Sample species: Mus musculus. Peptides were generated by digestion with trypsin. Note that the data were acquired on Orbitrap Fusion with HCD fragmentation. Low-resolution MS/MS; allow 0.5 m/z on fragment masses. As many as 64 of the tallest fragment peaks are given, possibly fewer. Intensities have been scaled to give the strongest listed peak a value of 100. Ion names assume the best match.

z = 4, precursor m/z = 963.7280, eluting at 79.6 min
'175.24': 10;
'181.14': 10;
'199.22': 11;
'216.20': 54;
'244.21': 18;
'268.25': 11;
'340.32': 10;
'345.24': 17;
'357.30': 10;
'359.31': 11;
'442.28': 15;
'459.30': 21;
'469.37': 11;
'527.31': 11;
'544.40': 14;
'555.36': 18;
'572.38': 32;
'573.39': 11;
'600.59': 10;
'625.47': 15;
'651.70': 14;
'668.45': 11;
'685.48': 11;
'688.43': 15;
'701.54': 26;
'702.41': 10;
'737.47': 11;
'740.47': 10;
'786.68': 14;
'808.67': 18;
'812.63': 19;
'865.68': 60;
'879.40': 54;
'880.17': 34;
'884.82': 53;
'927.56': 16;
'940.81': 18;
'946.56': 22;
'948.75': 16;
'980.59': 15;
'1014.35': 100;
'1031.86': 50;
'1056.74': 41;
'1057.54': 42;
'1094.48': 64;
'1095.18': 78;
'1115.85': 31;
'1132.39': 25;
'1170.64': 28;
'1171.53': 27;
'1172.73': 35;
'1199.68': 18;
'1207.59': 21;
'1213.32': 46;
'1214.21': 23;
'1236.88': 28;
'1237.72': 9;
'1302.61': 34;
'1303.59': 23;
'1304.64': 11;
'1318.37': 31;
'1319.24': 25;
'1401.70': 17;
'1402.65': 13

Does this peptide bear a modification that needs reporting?
No, none.

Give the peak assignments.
[(175.24, "y_1"), (359.31, "y_3"), (625.47, "y_5"), (927.56, "y_8"), (1302.61, "y_11"), (1401.70, "y_12"), (701.54, "y_12 2+"), (786.68, "y_14 2+"), (884.82, "y_16 2+"), (948.75, "y_17 2+"), (1318.37, "y_24 2+"), (879.40, "y_24 3+"), (1056.74, "y_29 3+"), (1094.48, "y_30 3+"), (216.20, "b_2"), (345.24, "b_3"), (459.30, "b_4"), (572.38, "b_5"), (685.48, "b_6"), (199.22, "b_2-NH3"), (442.28, "b_4-NH3"), (555.36, "b_5-NH3"), (668.45, "b_6-NH3"), (1199.68, "b_11-H2O"), (1132.39, "b_21-H2O 2+ or y_31 3+"), (573.39, "b_5 M+1"), (1303.59, "y_11 M+1"), (1402.65, "y_12 M+1")]

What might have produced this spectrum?
SQENILQGFSLPNKEGVDQPVAVVMEDSSQHEALR
Match probability: 99%

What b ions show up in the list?
b2, b3, b4, b5 and b6.

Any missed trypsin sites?
Missed after K14; count 1.